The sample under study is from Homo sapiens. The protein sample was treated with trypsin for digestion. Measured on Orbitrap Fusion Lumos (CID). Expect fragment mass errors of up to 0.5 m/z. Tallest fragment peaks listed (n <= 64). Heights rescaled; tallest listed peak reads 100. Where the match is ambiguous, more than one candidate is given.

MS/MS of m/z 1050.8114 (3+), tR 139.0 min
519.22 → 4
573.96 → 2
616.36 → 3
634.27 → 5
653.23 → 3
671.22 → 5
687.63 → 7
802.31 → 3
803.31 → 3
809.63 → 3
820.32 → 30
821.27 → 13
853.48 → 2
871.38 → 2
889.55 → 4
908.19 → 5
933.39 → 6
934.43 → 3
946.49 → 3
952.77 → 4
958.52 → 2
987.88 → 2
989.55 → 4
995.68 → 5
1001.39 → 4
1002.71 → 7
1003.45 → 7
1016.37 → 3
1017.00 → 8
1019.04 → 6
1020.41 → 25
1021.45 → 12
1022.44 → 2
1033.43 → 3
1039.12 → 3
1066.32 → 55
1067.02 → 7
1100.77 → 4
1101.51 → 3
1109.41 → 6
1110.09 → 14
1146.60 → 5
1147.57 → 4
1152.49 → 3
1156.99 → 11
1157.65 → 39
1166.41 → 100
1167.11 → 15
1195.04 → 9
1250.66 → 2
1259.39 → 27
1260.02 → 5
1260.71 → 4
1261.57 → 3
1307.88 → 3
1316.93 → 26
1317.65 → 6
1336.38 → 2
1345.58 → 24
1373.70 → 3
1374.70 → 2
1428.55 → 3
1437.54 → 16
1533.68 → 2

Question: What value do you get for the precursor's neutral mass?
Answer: 3149.412 Da. Working: subtract the proton mass 1.00728 from the m/z, then multiply by 3.

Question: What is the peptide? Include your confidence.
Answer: (tmt)-MAAISESNINLC(cam)GSHC(cam)GVSIGEDGPSQM
Assignment confidence: 0.99

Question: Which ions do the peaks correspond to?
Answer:
1166.41: b20^2
1066.32: b18^2
820.32: y8
1316.93: b23^2
1020.41: y10
1345.58: b24^2
1437.54: b26^2
821.27: y8 M+1
1021.45: y10 M+1
1156.99: b20-H2O^2
1195.04: b21^2
933.39: y9
1146.60: b9
634.27: y6
1260.71: b10
889.55: y17^2
1147.57: b9 M+1
519.22: y5
1033.43: b8
1373.70: b11
809.63: y16^2
1261.57: b10 M+1
802.31: y8-H2O
934.43: y9 M+1
616.36: b4
1101.51: y11-H2O
1533.68: b12
1374.70: b11 M+1

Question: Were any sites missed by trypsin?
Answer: No.

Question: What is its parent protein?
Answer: Transketolase (TKT, P29401), residues 402 to 429.